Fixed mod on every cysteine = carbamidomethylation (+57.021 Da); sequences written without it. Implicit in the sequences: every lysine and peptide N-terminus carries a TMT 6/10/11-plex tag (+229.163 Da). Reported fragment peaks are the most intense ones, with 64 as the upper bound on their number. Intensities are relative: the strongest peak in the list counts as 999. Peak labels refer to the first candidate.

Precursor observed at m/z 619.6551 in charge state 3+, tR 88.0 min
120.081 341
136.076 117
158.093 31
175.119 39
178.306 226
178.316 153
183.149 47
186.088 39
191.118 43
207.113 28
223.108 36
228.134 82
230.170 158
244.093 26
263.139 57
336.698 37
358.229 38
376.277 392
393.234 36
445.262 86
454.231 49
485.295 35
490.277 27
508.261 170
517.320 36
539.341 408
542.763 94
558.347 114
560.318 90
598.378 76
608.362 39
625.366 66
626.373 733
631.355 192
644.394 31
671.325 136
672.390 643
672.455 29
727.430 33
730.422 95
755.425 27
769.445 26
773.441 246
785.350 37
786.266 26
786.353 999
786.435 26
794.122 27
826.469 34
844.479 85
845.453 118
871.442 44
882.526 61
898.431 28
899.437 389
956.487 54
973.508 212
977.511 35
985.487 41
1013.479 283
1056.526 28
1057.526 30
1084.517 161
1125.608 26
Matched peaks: imm. F (120.081), imm. Y (136.076), int. NA-CO (158.093), int. NA (186.088), int. LN (228.134), tag ion (230.170), y1 (376.277), b1 (393.234), b2 (508.261), y2 (539.341), y3-H2O (608.362), y3 (626.373), b3 (671.325), y4-H2O (755.425), y4 (773.441), b4 (786.353), y5-H2O (826.469), y5 (844.479), a5 (871.442), b5 (899.437), a6 (985.487), b6 (1013.479), a7 (1056.526), a7 isotope (1057.526), b7 (1084.517)
Interpretation: YDYDLNAFSYK (prob. 0.99)
Modified residues: only the fixed ones | Elemental formula: C82[13C]8H127N15[15N]2O25 | Error: +2.0 ppm | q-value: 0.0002 | Neutral mass: 1855.943 Da
Probably co-isolated: QSLNPLQDVAANISR (3+), giving y1 (175.119), b2 (445.262), b3 (558.347), y5 (560.318), y6 (631.355), b4 (672.390), y7 (730.422), b5 (769.445), y8 (845.453), b6 (882.526), y9 (973.508), b8 (1125.608)

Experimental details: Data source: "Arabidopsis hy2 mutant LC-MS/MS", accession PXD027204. Species sampled: Arabidopsis thaliana. Conditions of this sample: strain: Col-4; material: seedlings; genotype: wild type; medium: half-strength Murashige and Skoog, 1% sucrose, agar; fraction: 5. The peptides result from digestion with trypsin. Precursors were fragmented using HCD; instrument: Orbitrap Fusion Lumos.